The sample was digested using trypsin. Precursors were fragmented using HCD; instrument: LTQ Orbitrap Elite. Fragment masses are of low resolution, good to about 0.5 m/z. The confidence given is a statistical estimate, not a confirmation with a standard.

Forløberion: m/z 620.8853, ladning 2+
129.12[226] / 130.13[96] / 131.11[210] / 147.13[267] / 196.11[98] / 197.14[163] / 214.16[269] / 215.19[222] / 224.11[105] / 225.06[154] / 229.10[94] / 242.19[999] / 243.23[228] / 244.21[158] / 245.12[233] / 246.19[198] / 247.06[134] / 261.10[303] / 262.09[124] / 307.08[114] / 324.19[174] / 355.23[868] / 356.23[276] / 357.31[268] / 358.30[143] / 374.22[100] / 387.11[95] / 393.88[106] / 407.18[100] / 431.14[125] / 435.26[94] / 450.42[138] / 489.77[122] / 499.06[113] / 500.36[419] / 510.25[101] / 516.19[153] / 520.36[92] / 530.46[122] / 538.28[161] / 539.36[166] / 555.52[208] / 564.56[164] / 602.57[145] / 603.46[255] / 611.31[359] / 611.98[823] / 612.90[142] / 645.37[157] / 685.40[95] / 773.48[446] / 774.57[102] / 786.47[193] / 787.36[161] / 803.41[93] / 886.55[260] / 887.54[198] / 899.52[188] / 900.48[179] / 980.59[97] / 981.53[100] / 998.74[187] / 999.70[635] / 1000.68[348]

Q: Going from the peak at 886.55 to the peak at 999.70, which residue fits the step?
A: The separation is 113.15, consistent with leucine or isoleucine (L/I) at residue mass 113.08.

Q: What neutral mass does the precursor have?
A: Taking the proton mass 1.00728 off the m/z and then multiplying by 2 gives 1239.756 Da.

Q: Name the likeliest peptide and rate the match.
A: LQIIKEVNGVK
Est. probability: 0.99
Competing matches: -

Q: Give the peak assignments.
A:
129.12: y1-H2O
147.13: y1
214.16: a2
224.11: b2-H2O
225.06: b2-NH3
242.19: b2
246.19: y2
355.23: b3
356.23: b3 13C
450.42: b4-H2O
500.36: y9++
516.19: y5
564.56: y10++
611.98: p-H2O++
645.37: y6
773.48: y7
774.57: y7 13C
886.55: y8
999.70: y9
1000.68: y9 13C

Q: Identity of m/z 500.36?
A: At m/z 500.36 the ion is y9++, which denotes the last 9 residues (IIKEVNGVK), charge 2+.

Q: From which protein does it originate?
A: Peptidase S8 and S53 subtilisin kexin sedolisin (Ccel_3196, B8I0G0, Ruminiclostridium cellulolyticum), residues 44 to 54.